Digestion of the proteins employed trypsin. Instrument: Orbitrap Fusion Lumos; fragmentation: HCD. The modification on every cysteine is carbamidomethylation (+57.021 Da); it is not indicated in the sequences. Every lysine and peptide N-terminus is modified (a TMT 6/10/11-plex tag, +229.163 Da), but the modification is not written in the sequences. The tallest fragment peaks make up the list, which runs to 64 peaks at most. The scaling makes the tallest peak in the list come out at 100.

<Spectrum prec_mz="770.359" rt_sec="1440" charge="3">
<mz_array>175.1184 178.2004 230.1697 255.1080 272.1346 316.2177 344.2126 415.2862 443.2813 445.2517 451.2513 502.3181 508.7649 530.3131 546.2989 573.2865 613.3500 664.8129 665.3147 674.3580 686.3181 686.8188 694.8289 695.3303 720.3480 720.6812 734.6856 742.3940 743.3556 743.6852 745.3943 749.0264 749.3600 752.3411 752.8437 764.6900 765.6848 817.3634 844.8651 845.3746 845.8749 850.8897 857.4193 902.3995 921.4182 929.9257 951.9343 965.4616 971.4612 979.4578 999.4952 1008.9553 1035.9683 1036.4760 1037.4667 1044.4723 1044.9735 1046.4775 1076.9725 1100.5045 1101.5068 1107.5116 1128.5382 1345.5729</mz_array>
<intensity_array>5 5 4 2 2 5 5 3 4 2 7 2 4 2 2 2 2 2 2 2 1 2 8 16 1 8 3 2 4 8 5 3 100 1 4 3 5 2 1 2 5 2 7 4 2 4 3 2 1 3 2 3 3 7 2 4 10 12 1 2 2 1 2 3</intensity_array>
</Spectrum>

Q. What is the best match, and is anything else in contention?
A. NVSM(+15.99)EDNEEDRAQTGVNR (confidence 0.99)

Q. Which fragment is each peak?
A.
175.1184: y(1)
230.1697: tag ion
272.1346: y(2)-NH3
316.2177: a(1)
344.2126: b(1)
415.2862: a(2)
443.2813: b(2)
445.2517: y(4)
451.2513: y(8)(2+)
502.3181: a(3)
508.7649: y(9)(2+)
530.3131: b(3)
546.2989: y(5)
573.2865: y(10)(2+)
613.3500: b(4)-CH4SO
674.3580: y(6)
686.3181: y(12)-NH3(2+)
686.8188: y(12)-NH3(2+) 13C
694.8289: y(12)(2+)
742.3940: b(5)-CH4SO
745.3943: y(7)
749.0264: parent-CH4SO(3+)
752.3411: y(13)(2+)
764.6900: parent-NH3(3+)
857.4193: b(6)-CH4SO
921.4182: b(6)
971.4612: b(7)-CH4SO
999.4952: y(9)-NH3
1100.5045: b(8)-CH4SO
1101.5068: b(8)-CH4SO 13C
1128.5382: y(10)-NH3

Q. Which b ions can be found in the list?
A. b1, b2, b3 and b6.